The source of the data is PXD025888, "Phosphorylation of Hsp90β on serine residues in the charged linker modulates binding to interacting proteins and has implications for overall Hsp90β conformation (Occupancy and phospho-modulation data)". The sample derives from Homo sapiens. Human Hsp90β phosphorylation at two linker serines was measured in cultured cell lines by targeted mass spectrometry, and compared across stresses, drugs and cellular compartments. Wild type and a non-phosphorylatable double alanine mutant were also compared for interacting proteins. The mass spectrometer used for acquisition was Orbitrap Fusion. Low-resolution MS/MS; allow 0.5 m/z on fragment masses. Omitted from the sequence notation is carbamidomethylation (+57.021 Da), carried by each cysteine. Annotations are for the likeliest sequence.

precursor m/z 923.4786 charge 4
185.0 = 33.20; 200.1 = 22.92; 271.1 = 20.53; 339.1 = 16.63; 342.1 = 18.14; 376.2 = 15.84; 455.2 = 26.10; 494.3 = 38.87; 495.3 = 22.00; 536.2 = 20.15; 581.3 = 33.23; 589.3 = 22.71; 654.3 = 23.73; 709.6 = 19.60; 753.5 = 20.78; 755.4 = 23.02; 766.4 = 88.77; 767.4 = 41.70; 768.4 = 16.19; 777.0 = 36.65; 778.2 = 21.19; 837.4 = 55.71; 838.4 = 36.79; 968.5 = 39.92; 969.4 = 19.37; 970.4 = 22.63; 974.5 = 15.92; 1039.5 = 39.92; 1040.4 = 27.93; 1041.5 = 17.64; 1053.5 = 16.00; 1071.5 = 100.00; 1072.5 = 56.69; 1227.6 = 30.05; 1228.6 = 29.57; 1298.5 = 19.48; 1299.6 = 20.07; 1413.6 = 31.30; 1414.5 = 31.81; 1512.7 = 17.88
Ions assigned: 185.0 (y1+ +R[Label:13C(6)15N(4)]) | 494.3 (y4+ +PVL) | 581.3 (y5+ +S) | 709.6 (y6+ +Q) | 766.4 (y7+ +G) | 837.4 (y8+ +A) | 968.5 (y9+ +M) | 1039.5 (y10+ +A) | 1227.6 (y12+ +GM) | 1298.5 (y13+ +A) | 1413.6 (y14+ +D) | 1512.7 (y15+ +V) | 200.1 (b2+ +AQ) | 271.1 (b3+ +A) | 342.1 (b4+ +A) | 455.2 (b5+ +L) | 654.3 (b7+ +QA) | 753.5 (b8+ +V) | 1053.5 (b11+ +NSV) | 777.0 (b16++) | 974.5 (b21-H2O++) | 767.4 (y7+ M+1) | 838.4 (y8+ M+1) | 969.4 (y9+ M+1) | 1040.4 (y10+ M+1) | 1414.5 (y14+ M+1)
Rank 1: AQAALQAVNSVQSGNLALAASAAAVDAGMAMAGQSPVLR[Label:13C(6)15N(4)]
Probability correct: 99%
Modified residues: a heavy SILAC label on R39; Formula: C148[13C]6H262N44[15N]4O52S2; Calculated mass: 3689.8857 Da; Mass error: -0.1 ppm; Species: Homo sapiens; Observed mass: 3689.885 Da; Order taken from the database: A1-Q2, Q6-A7, N9-V11, Q12-L16, A17-A24, G28-M29, P36-L38